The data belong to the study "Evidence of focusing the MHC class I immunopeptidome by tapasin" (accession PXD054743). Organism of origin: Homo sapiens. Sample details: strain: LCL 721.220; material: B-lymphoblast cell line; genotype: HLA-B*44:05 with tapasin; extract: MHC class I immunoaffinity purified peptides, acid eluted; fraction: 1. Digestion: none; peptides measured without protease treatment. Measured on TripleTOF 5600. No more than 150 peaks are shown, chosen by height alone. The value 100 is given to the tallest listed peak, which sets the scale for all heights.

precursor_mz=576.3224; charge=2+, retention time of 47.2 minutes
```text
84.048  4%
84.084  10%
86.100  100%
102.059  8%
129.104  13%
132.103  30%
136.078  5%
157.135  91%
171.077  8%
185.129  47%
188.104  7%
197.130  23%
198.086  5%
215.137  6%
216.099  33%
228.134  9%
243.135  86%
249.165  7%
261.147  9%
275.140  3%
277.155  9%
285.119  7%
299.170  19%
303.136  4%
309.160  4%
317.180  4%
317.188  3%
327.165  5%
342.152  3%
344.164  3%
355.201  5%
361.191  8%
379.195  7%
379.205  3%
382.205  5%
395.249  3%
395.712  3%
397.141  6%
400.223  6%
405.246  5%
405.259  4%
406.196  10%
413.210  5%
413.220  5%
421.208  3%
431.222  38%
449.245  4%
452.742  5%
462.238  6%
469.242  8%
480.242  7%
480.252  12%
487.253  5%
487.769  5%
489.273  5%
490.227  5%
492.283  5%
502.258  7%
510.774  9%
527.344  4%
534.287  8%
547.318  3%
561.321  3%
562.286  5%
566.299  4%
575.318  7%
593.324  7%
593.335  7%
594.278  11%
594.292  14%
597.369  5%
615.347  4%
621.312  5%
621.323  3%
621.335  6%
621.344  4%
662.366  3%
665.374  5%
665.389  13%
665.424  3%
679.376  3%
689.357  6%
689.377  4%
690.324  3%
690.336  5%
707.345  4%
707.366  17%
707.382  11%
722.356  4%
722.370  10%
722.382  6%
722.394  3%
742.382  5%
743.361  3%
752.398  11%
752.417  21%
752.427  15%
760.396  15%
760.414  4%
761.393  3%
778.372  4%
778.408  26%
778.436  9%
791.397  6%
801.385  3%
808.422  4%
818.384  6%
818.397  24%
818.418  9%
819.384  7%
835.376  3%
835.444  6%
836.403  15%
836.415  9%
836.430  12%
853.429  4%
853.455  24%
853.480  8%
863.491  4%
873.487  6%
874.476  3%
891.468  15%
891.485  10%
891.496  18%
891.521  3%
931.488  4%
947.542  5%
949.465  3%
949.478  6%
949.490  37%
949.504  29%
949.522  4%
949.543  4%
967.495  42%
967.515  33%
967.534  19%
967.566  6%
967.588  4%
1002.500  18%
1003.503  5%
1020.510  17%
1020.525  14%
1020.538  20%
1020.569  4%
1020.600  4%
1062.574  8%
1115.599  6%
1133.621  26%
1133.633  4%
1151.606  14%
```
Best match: ALNTSKYLEL
Probability: 0.99
Also possible: -
PTMs: none
Formula: C52H86N12O17
Monoisotopic mass: 1150.6234 Da
Error: +5.9 ppm
Matched intensity: 36%
Cleavages seen: 8 of 9
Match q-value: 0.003
Protein's organism: Homo sapiens
Order not shown by the fragments: A1-L2
What each peak is: 132.103 is y1, 261.147 is y2, 665.389 is y5, 752.417 is y6, 853.455 is y7, 967.515 is y8, 185.129 is b2, 299.170 is b3, 400.223 is b4, 487.253 is b5, 615.347 is b6, 778.408 is b7, 891.496 is b8, 1020.538 is b9, 510.774 is b9^2, 243.135 is y2-H2O, 835.444 is y7-H2O, 836.430 is y7-NH3, 949.504 is y8-H2O, 1062.574 is y9-H2O, 382.205 is b4-H2O, 469.242 is b5-H2O, 760.396 is b7-H2O, 873.487 is b8-H2O, 874.476 is b8-NH3, 502.258 is b9-NH3^2, 157.135 is a2, 406.196 is internal YLE, 492.283 is internal SKYL, 136.078 is immonium Y, 761.393 is b7-H2O isotope